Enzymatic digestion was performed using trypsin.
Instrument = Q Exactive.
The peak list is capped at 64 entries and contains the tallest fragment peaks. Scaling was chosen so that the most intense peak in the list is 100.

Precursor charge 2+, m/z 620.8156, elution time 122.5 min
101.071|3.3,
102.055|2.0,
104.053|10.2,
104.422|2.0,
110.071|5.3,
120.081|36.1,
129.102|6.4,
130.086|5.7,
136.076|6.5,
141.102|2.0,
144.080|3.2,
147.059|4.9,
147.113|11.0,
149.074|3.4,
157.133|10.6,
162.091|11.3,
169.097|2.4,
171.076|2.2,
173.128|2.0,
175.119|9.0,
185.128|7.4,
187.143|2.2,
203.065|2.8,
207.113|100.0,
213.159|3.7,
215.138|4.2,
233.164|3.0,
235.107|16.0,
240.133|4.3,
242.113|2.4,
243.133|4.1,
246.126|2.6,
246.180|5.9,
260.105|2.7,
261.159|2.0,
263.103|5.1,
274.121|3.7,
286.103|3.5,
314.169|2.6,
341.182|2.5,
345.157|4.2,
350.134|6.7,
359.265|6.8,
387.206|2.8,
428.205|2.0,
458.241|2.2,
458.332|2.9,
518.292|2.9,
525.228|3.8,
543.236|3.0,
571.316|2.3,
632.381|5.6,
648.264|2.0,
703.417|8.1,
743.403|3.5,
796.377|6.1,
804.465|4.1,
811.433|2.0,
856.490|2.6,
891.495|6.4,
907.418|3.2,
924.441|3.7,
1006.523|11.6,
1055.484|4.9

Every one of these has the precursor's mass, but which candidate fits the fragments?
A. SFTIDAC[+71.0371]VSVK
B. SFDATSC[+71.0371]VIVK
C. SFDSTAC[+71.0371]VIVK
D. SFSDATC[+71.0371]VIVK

Which one? C, SFDSTAC[+71.0371]VIVK. b and y ions matched in the spectrum: 4 for A, 9 for B, 11 for C and 8 for D.

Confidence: 90%
Fragment ions: 120.081 [immonium F], 129.102 [y1-H2O], 130.086 [y1-NH3], 147.113 [y1], 203.065 [int(DS)], 207.113 [a2], 213.159 [int(VI)], 235.107 [b2], 246.126 [int(C[+71.0371]V-CO)], 246.180 [y2], 263.103 [int(FD)], 274.121 [int(C[+71.0371]V)], 345.157 [int(AC[+71.0371]V)], 350.134 [b3], 359.265 [y3], 387.206 [int(C[+71.0371]VI)], 458.241 [int(AC[+71.0371]VI)], 458.332 [y4], 632.381 [y5], 703.417 [y6], 804.465 [y7], 891.495 [y8], 1006.523 [y9]